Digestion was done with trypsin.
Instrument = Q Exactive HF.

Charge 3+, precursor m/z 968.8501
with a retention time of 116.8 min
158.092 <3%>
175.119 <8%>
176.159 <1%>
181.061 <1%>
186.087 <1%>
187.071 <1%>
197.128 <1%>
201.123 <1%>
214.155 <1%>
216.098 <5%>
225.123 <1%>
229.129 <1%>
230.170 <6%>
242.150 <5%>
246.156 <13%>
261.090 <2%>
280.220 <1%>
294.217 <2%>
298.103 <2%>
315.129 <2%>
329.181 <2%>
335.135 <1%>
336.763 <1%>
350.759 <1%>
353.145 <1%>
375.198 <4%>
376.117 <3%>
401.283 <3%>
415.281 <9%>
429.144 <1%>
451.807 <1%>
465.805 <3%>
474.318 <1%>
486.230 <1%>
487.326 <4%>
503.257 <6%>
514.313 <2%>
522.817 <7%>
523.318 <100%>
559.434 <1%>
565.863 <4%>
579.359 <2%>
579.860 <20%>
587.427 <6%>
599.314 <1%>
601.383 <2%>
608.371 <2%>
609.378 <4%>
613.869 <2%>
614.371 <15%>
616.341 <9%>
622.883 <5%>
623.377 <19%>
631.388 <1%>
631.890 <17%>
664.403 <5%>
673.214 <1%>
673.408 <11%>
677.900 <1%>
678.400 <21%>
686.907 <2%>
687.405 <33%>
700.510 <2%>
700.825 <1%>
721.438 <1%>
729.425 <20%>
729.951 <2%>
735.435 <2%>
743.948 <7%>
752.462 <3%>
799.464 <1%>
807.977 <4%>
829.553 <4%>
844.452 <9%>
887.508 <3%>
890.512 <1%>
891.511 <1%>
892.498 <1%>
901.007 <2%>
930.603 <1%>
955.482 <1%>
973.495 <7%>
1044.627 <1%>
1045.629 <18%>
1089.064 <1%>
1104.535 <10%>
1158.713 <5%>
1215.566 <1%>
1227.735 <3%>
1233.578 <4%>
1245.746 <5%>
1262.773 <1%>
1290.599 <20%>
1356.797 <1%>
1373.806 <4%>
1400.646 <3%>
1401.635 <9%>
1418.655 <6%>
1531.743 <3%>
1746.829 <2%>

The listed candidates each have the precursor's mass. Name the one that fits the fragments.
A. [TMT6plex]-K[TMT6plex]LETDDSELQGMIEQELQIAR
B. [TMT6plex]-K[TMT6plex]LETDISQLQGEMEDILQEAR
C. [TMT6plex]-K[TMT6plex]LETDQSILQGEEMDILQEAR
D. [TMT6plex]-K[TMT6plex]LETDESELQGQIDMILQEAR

The answer is B. Matched b and y ions by option: 13 for A, 33 for B, 27 for C and 16 for D.

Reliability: firm
Peak annotations:
- b5++, 523.318
- b8++, 687.405
- b8-H2O++, 678.400
- y6, 729.425
- y11, 1290.599
- b6++, 579.860
- b7++, 623.377
- b5, 1045.629
- b7-H2O++, 614.371
- y2, 246.156
- y9, 1104.535
- y5, 616.341
- y7, 844.452
- b3++, 415.281
- y12-NH3, 1401.635
- y1, 175.119
- y8, 973.495
- b9++, 743.948
- y12, 1418.655
- y4, 503.257
- b1, 587.427
- cleaved tag, 230.170
- b7, 1245.746
- int SQ, 216.098
- b6, 1158.713
- int QL, 242.150
- b8, 1373.806
- y10, 1233.578
- y3, 375.198
- b10++, 807.977
- b3, 829.553
- y13, 1531.743
- b7-H2O, 1227.735
- y1-NH3, 158.092
- y12-H2O, 1400.646
- int MED, 376.117
- b4++, 465.805
- int ISQ, 329.181
- y15, 1746.829
- int QGE, 315.129
- b1++, 294.217
- b2, 700.510
- b12++, 901.007
- int EM, 261.090
- b5-H2O++, 514.313
- b9-NH3++, 735.435
- b2++, 350.759
- b4, 930.603
- y12-H2O++, 700.825
- y10-H2O, 1215.566
- b12-NH3++, 892.498
- int IS, 201.123
- int QL-CO, 214.155
- y4-NH3, 486.230
- y2-NH3, 229.129
- int QG, 186.087
- y5-NH3, 599.314
- y8-H2O, 955.482
- b10-NH3++, 799.464
- a1, 559.434
- int GE, 187.071